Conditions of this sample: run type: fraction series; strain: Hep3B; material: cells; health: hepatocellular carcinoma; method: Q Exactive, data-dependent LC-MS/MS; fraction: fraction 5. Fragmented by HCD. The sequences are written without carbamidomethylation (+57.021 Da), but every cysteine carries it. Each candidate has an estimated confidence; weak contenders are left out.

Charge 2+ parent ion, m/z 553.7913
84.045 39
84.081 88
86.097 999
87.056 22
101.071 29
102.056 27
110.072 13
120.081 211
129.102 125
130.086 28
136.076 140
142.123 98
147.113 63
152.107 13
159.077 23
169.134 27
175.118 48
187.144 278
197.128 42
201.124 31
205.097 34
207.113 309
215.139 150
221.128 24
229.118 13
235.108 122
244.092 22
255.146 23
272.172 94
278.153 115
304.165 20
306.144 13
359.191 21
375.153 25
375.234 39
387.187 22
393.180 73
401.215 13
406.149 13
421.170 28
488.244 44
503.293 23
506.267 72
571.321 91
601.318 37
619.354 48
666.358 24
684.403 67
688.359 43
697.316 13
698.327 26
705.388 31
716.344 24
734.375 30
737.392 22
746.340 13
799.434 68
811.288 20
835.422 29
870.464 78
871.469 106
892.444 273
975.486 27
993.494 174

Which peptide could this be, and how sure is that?
ITGTDILDMK
Confidence: almost certain, 99%

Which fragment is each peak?
84.081 imm K-NH3
86.097 imm L/I
129.102 y1-H2O
130.086 y1-NH3
147.113 y1
159.077 int TG
187.144 a2
197.128 b2-H2O
201.124 int DI-CO
215.139 b2
229.118 int DI
278.153 y2
375.153 int TGTD
387.187 int GTDI
393.180 y3
506.267 y4
601.318 b6
619.354 y5
734.375 y6
835.422 y7
892.444 y8
975.486 y9-H2O
993.494 y9

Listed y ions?
y1, y2, y3, y4, y5, y6, y7, y8 and y9.

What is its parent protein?
Transmembrane emp24 domain-containing protein 5 (TMED5, Q9Y3A6), residues 143 to 152.